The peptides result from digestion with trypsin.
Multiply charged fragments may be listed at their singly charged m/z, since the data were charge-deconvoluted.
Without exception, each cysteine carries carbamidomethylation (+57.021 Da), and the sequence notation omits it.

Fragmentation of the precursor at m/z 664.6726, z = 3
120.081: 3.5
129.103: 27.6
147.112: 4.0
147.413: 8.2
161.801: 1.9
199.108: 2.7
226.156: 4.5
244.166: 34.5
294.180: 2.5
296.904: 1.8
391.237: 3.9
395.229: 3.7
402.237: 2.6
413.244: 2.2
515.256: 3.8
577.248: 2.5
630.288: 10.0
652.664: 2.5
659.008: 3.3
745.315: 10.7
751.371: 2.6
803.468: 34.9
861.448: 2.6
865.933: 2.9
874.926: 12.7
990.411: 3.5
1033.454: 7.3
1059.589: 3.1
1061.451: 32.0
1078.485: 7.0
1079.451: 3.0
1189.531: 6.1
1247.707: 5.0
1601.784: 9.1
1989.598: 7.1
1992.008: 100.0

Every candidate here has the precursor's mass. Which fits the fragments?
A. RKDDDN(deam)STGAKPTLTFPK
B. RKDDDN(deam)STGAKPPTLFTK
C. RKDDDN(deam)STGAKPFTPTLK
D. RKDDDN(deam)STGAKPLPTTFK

A, that is, RKDDDN(deam)STGAKPTLTFPK.

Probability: 99%
Peak annotations: 147.112 [y1+] | 244.166 [y2+] | 391.237 [y3+] | 803.468 [y7+] | 402.237 [y7++] | 1247.707 [y12+] | 515.256 [b4+] | 630.288 [b5+] | 745.315 [b6+] | 990.411 [b9+] | 1061.451 [b10+] | 1189.531 [b11+] | 1601.784 [b15+] | 874.926 [b16++] | 129.103 [y1-H2O+] | 226.156 [y2-H2O+] | 294.180 [y5-H2O++] | 865.933 [b16-H2O++] | 1033.454 [a10+] | 659.008 [parent-NH3+++] | 1992.008 [parent+] | 199.108 [PT internal] | 120.081 [F immonium]